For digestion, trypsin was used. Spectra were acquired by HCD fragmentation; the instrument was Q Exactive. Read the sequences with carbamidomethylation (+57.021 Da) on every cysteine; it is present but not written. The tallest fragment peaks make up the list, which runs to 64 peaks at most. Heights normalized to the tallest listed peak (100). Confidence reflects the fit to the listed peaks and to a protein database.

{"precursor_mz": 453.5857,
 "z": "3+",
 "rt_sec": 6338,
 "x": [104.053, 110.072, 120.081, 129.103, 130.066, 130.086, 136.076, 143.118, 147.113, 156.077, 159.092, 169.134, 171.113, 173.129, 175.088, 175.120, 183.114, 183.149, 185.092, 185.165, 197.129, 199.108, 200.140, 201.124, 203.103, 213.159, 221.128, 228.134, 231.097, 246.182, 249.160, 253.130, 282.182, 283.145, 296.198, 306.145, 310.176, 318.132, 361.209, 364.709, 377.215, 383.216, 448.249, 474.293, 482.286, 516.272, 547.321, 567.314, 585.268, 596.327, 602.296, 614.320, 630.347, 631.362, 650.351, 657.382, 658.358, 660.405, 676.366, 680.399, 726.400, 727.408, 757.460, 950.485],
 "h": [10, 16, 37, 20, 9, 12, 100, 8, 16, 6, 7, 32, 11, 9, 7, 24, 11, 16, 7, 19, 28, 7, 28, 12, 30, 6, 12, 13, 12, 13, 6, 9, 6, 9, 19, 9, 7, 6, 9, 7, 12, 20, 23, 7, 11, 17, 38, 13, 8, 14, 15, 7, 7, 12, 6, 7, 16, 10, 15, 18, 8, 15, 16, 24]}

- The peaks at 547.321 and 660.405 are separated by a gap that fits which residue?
  The residue matching the gap of 113.084 is leucine or isoleucine (L/I), residue mass 113.084.

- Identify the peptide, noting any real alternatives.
  YGINPGPIVATTR (confidence 0.99)

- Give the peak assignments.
  y1: 175.12
y3: 377.22
y4: 448.25
y5: 547.32
y6: 660.41
y7: 757.46
b6: 602.30
b6-NH3: 585.27
immonium Y: 136.08

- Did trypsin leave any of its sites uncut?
  None present.

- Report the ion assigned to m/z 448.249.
  m/z 448.249 is labelled y4, which refers to the last 4 residues (ATTR), charge 1+.

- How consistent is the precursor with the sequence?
  The calculated m/z comes out at 453.5857, for an error of -0.1 ppm.